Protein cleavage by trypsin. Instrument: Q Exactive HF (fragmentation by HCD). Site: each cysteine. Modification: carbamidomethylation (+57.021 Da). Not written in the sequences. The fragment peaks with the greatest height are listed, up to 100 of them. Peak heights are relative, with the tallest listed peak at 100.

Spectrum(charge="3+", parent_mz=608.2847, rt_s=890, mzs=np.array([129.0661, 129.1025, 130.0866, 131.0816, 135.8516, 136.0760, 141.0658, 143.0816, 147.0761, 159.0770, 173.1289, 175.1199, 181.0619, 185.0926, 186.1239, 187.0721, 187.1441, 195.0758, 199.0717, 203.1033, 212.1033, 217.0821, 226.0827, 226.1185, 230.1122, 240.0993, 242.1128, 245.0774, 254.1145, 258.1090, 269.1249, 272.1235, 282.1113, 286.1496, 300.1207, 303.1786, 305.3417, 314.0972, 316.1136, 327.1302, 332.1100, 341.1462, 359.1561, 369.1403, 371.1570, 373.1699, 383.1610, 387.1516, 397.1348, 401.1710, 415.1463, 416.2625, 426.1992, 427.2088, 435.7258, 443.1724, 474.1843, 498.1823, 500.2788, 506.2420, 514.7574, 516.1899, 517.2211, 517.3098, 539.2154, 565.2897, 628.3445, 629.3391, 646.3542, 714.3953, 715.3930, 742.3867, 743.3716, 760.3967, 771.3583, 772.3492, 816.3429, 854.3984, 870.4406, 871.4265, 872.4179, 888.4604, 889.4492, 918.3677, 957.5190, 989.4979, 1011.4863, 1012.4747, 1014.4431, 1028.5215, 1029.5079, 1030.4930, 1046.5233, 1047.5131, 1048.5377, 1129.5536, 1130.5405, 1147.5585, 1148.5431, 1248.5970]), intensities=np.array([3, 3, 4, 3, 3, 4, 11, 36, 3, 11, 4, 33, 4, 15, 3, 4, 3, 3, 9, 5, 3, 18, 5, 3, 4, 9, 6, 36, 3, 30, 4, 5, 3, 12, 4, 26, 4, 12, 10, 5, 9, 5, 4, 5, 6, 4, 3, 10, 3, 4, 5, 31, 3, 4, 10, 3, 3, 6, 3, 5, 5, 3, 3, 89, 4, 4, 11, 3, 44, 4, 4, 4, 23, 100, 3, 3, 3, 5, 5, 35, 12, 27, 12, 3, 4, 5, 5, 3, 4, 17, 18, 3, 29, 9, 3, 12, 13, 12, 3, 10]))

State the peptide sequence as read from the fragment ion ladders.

Given a precursor m/z of 608.2847 and a charge of 3+, the neutral mass equals 1821.832 Da.

y ladder as read from the C-terminus, with water plus a proton (19.018) as the base:
y1 175.1199: +156.1021 = R
y2 303.1786: +128.0587 = Q
y3 416.2625: +113.0839 = L/I
y4 517.3098: +101.0473 = T
y5 646.3542: +129.0444 = E
y6 760.3967: +114.0425 = N
y7 888.4604: +128.0637 = Q
y8 989.4979: +101.0375 = T
y9 1046.5233: +57.0254 = G
From the last y ion to the whole peptide (MH+): 776.32 = a gap of unknown composition

Series: b; read from: N-terminus; start: a proton (1.007):
b2 143.0816: +142.0743 = maybe A + A
b3 258.1090: +115.0274 = D
b4 387.1516: +129.0426 = E
b5 474.1843: +87.0327 = S

Given the precursor mass, the b ion at 474.1843 and the y ion at 1046.5233 break bonds that are 303.14 apart: perhaps M(+15.99) + R (order unknown)

Combined: <gap 142.0743>DES<gap 303.14>GTQNETLQR. These steps give only the mass of each gap. Read L as L or I.

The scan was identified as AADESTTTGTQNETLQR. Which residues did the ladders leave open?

142.0743 = AA (calculated 142.074)
303.14 = TTT (calculated 303.143)
The peptide's calculated mass is 1821.834 Da.

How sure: 99%
Peaks accounted for: 131.0816 -> internal TG-CO; 141.0658 -> internal TG-H2O; 143.0816 -> b2; 159.0770 -> internal TG; 175.1199 -> y1; 185.0926 -> internal TT-H2O; 187.0721 -> internal AD; 199.0717 -> internal ES-H2O; 203.1033 -> internal TT; 217.0821 -> internal ES; 230.1122 -> a3; 240.0993 -> b3-H2O; 245.0774 -> internal DE; 258.1090 -> b3; 286.1496 -> y2-NH3; 303.1786 -> y2; 314.0972 -> internal DES-H2O; 316.1136 -> internal ADE; 332.1100 -> internal DES; 359.1561 -> a4; 369.1403 -> b4-H2O; 387.1516 -> b4; 416.2625 -> y3; 435.7258 -> y7-H2O^2; 474.1843 -> b5; 500.2788 -> y4-NH3; 514.7574 -> y9-H2O^2; 517.3098 -> y4; 565.2897 -> y10-H2O^2; 628.3445 -> y5-H2O; 646.3542 -> y5; 742.3867 -> y6-H2O; 743.3716 -> y6-NH3; 760.3967 -> y6; 816.3429 -> b9-H2O; 870.4406 -> y7-H2O; 871.4265 -> y7-NH3; 888.4604 -> y7; 989.4979 -> y8; 1028.5215 -> y9-H2O; 1046.5233 -> y9; 1129.5536 -> y10-H2O; 1130.5405 -> y10-NH3